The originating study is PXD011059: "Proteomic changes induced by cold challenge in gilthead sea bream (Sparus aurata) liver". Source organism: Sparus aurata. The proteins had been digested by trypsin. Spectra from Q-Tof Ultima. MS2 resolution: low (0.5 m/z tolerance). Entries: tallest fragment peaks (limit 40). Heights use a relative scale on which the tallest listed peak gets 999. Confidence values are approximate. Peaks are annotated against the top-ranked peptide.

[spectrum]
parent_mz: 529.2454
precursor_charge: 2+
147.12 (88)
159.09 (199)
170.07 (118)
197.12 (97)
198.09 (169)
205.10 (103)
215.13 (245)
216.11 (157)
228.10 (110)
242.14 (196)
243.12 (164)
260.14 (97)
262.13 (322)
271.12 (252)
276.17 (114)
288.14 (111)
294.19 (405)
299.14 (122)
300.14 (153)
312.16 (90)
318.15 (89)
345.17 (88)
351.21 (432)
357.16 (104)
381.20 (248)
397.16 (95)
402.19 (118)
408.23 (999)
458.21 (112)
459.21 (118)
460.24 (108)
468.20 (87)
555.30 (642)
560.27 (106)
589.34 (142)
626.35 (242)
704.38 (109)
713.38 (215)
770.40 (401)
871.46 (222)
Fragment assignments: 147.12: y1 +K, 294.19: y2 +F, 351.21: y3 +G, 408.23: y4 +G, 555.30: y5 +F, 626.35: y6 +A, 713.38: y7 +S, 357.16: y7^2, 770.40: y8 +G, 871.46: y9 +T, 288.14: b2 +WT, 345.17: b3 +G, 276.17: y2-H2O, 260.14: a2
Proposed peptide: WTGSAFGGFK, 0.99
PTMs: none
Formula: C51H68N12O13
Theoretical neutral mass: 1056.5029 Da
Intensity explained: 52%
Protein's organism: Sparus aurata
Observed mass: 1056.476 Da